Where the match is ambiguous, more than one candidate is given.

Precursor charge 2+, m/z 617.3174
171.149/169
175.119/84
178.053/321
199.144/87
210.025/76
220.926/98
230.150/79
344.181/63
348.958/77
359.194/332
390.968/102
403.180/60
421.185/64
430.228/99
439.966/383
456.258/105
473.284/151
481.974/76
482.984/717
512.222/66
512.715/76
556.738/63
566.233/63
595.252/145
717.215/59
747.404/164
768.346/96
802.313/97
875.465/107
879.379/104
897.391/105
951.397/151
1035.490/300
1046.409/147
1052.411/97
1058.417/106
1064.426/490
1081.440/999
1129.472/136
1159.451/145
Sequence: VVC(+57.02)QGFLAPDK (very strong, 99%)
Modifications: carbamidomethylation on C3; Protein: pre-rRNA 2'-O-ribose RNA methyltransferase FTSJ3 (Ftsj3, Q9DBE9); Organism: Mus musculus; Termini: one end was not made by the enzyme
Matched peaks:
359.194 y3
430.228 y4
747.404 y7
875.465 y8
1035.490 y9
199.144 b2
171.149 a2

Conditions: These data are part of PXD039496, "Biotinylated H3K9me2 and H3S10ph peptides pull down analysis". Sample from Mus musculus. Recorded for this sample: strain: EGFP-SSC cell line; material: spermatogonial stem cell lysate; treatment: H3S10ph peptide bait; time: 48 h differentiation co-culture; extract: biotin-streptavidin peptide pull-down, on-bead digest. enzyme=trypsin. Spectrometer: Orbitrap Fusion Lumos. Peaks come from MaxQuant's processed lists, in which most multiply charged fragments are given as 1+.